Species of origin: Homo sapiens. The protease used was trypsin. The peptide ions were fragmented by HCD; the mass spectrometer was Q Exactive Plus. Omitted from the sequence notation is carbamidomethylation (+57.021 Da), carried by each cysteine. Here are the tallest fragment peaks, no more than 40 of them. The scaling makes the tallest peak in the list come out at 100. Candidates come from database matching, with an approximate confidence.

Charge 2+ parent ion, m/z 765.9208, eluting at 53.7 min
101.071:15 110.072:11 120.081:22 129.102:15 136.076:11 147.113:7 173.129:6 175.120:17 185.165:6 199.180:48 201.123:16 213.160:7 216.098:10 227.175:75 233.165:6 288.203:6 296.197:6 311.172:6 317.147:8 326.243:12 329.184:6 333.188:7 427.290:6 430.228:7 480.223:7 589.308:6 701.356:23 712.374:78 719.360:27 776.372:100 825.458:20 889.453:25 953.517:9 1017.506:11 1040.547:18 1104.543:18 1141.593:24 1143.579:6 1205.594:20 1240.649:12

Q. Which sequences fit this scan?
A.
- LLVTSQLPQAM(ox)GTR (0.99)

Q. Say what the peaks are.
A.
| m/z | ion |
|---|---|
| 175.120 | y1 +R |
| 333.188 | y3 +GT |
| 480.223 | y4 +M(ox) |
| 776.372 | y7 +PQA |
| 889.453 | y8 +L |
| 1017.506 | y9 +Q |
| 1104.543 | y10 +S |
| 1205.594 | y11 +T |
| 227.175 | b2 +LL |
| 326.243 | b3 +V |
| 427.290 | b4 +T |
| 712.374 | y7-CH4SO |
| 825.458 | y8-CH4SO |
| 953.517 | y9-CH4SO |
| 1040.547 | y10-CH4SO |
| 1141.593 | y11-CH4SO |
| 199.180 | a2 |
| 173.129 | VT-CO internal |
| 185.165 | LV-CO internal |
| 201.123 | VT internal |
| 213.160 | LV internal |
| 216.098 | SQ internal |
| 311.172 | SQL-H2O internal |
| 317.147 | TSQ internal |
| 329.184 | SQL internal |
| 430.228 | TSQL internal |
| 101.071 | Imm-Q |

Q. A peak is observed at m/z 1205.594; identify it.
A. Identity of m/z 1205.594: y11 - the last 11 residues (TSQLPQAMGTR), charge 1+.

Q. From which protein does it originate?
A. Transmembrane protein 268 (TMEM268, Q5VZI3), residues 300 to 313.

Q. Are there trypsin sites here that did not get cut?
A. There are none.